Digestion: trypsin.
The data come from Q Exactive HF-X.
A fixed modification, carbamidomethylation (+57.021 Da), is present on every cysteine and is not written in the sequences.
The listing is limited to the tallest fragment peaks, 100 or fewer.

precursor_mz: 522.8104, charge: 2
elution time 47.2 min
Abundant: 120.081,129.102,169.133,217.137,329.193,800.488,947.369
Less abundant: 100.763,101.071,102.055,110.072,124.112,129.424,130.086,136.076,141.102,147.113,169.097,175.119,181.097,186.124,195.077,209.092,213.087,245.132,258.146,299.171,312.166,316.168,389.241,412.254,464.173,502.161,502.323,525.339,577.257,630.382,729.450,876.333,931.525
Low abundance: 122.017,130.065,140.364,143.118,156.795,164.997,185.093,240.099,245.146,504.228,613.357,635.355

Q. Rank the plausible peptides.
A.
* LMAVQLLEK	0.99

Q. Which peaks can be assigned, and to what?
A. imm Q 101.071, imm E 102.055, y1-18 129.102, y1-17 130.086, y1 147.113, a2 217.137, b2 245.132, y2-18 258.146, int(AVQ) 299.171, b3 316.168, y3 389.241, int(AVQL) 412.254, y4 502.323, y5-17 613.357, y5 630.382, y6 729.450, y7 800.488, y8 931.525

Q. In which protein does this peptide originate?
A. Inter-alpha-trypsin inhibitor heavy chain H4 (ITIH4, Q3T052, Bos taurus), residues 358 to 366.

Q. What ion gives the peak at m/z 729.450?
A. The peak at m/z 729.450 is assigned to y6, which represents the last 6 residues (VQLLEK), charge 1+.